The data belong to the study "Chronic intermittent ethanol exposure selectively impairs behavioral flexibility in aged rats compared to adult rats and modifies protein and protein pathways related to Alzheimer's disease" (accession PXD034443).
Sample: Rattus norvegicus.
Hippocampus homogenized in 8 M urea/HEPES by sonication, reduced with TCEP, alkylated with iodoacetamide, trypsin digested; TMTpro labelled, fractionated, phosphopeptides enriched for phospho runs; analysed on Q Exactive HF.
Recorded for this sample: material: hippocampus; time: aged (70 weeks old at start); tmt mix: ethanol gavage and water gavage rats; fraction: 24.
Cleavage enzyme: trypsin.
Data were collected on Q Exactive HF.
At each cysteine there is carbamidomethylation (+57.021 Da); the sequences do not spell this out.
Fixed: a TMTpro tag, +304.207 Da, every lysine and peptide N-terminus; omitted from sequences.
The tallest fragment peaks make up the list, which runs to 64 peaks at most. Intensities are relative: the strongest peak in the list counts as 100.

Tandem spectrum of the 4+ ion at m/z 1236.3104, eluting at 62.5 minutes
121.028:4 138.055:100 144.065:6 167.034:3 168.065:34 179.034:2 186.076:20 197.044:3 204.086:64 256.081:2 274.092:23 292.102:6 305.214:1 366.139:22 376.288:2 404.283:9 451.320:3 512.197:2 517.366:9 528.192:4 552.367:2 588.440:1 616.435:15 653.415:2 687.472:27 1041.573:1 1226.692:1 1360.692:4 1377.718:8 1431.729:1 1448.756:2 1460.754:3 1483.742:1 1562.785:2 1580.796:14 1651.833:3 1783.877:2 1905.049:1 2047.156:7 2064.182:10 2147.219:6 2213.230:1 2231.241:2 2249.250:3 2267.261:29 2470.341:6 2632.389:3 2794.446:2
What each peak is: oxonium HexNAc fragment 138.055 | oxonium HexNAc 204.086 | oxonium HexNAc-2H2O 168.065 | Y1 2267.261 | b4 687.472 | oxonium NeuAc-H2O 274.092 | oxonium HexHexNAc 366.139 | oxonium HexNAc-H2O 186.076 | b3 616.435 | Y0 2064.182 | b2 517.366 | b1 404.283 | y10 1377.718 | oxonium HexNAc fragment 144.065 | oxonium NeuAc 292.102 | Y2 2470.341 | y10-NH3 1360.692 | oxonium Hex2HexNAc 528.192 | y1 451.320 | Y3 2632.389 | y2 552.367 | y3 653.415 | a1 376.288 | y11 1448.756 | oxonium HexHexNAcFuc 512.197 | Y4 2794.446 | y11-NH3 1431.729 | intact tag 305.214 | a3 588.440 | b9 1226.692
Top candidate: VLVAPPSEEAN[Glycan:HexNAc5Hex7Fuc1NeuAc2]TTK
Match confidence: 90%
Modified residues: an N-glycan of composition HexNAc5Hex7Fuc1NeuAc2 on N11
Monoisotopic mass: 4941.1913 Da
Intensity explained: 87%
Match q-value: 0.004